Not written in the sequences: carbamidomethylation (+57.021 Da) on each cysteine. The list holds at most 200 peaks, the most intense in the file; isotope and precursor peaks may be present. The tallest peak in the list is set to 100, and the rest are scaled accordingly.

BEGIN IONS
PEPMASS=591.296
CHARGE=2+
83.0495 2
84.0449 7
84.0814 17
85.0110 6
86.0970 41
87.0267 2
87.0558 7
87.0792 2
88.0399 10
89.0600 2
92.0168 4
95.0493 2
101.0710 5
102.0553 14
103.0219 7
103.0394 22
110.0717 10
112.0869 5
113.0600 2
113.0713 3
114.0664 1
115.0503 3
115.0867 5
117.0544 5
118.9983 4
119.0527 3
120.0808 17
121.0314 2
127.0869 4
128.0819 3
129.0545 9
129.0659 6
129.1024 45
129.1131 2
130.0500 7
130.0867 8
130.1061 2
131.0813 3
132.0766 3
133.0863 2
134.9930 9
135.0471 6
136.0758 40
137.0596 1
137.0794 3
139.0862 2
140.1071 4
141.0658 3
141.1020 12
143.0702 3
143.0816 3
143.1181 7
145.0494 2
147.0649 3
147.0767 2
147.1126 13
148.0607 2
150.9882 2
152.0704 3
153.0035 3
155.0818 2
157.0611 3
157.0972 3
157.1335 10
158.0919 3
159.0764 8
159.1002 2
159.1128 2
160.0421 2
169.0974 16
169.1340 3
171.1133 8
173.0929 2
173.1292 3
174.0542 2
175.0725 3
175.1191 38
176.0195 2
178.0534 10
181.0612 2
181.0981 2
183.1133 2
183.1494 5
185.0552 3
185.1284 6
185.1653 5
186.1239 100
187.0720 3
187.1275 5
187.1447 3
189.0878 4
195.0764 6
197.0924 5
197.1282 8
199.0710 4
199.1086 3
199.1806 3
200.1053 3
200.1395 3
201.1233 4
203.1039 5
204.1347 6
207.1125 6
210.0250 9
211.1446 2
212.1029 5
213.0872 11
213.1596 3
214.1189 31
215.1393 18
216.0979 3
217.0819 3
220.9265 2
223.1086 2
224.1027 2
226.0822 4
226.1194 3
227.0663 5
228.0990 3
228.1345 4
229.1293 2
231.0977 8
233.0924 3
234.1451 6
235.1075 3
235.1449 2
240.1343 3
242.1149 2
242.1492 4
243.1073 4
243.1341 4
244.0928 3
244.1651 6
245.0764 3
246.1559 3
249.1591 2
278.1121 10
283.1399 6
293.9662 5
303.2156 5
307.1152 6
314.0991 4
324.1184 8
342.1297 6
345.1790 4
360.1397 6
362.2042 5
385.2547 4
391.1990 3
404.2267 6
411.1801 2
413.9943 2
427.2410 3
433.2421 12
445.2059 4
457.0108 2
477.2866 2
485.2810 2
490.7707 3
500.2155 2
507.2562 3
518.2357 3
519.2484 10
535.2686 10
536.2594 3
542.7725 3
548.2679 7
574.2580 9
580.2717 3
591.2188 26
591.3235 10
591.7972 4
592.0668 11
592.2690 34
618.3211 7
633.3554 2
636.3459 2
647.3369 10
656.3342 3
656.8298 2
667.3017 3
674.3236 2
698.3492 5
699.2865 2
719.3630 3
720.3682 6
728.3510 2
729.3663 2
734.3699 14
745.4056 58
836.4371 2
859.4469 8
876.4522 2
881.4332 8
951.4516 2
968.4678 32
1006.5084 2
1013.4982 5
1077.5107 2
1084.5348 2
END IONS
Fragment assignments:
186.1239 a2
129.1024 y1-H2O
968.4678 y9
214.1189 b2
84.0814 immonium K-NH3
120.0808 immonium F
734.3699 y7
147.1126 y1
433.2421 y4
88.0399 immonium D
647.3369 y6
881.4332 y8
130.0867 y1-NH3
84.0449 immonium Q-NH3
87.0558 a1
548.2679 y5
234.1451 y2
283.1399 b3-H2O
197.0924 b2-NH3
101.0710 immonium Q
362.2042 y3
187.1275 a2 iso1
345.1790 y3-NH3
951.4516 y9-NH3
ID: NVSFSVDAQSK
Est. probability: 0.90
Alternative assignments: n/a
Matched intensity: 28%; Bonds covered: 9 of 10; Protein: ATP-dependent bile acid permease (YBT1, P32386); Location: 1400-1410; Precursor neutral mass: 1180.577 Da; Order not fixed by the main ion series: N1-V2

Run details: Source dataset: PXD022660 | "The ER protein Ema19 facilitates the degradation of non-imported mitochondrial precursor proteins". Species in the dataset: Chlamydomonas reinhardtii and Saccharomyces cerevisiae. The sample: material: cell lysate; medium: full medium with 2% glucose; extract: GFP-Trap co-immunoprecipitation, on-bead tryptic digest. Digestion protease: trypsin. Spectra from Q Exactive HF. Charge deconvolution was applied to those fragments whose charge was readable.